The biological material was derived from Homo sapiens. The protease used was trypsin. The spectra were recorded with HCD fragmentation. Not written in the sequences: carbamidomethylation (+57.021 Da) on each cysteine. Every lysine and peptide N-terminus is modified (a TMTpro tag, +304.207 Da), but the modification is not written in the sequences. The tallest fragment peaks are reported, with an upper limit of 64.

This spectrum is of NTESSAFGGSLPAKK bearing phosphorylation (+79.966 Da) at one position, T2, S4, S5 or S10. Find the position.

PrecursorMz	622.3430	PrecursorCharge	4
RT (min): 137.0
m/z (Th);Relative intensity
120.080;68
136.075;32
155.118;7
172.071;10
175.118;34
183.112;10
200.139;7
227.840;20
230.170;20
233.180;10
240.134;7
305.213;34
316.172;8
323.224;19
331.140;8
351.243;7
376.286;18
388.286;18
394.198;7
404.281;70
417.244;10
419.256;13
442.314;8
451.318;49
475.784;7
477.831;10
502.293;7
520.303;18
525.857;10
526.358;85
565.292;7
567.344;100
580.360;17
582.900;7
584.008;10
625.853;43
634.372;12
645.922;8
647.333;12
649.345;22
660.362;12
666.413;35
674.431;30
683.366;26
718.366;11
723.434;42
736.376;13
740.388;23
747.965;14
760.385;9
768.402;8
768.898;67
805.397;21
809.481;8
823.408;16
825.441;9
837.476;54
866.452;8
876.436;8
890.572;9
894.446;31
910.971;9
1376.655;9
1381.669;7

Modification at S10 explains b5+ at 823.408 and b6+ at 894.446; modification at S5 does not. The site that agrees with b4+ at 736.376, b5+ at 823.408 and b6+ at 894.446 is S10 and not S4. Take b2+ at 520.303, b3+ at 649.345 and b6+ at 894.446: this evidence fits S10 and not T2. It sits on S10: NTESSAFGGS[+79.9663]LPAKK.

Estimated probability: 99%
Matched peaks:
- imm(F), 120.080
- whole tag, 305.213
- y4+++, 351.243
- b1+, 419.256
- y2++, 442.314
- y1+, 451.318
- y3++, 477.831
- b2-H2O+, 502.293
- b2+, 520.303
- y4++, 526.358
- y5++, 582.900
- y7-H3PO4++, 645.922
- b3+, 649.345
- y8-H3PO4++, 674.431
- b4-H2O+, 718.366
- b4+, 736.376
- y9-H3PO4++, 747.965
- b5-H2O+, 805.397
- b5+, 823.408
- a6+, 866.452
- b6-H2O+, 876.436
- b6+, 894.446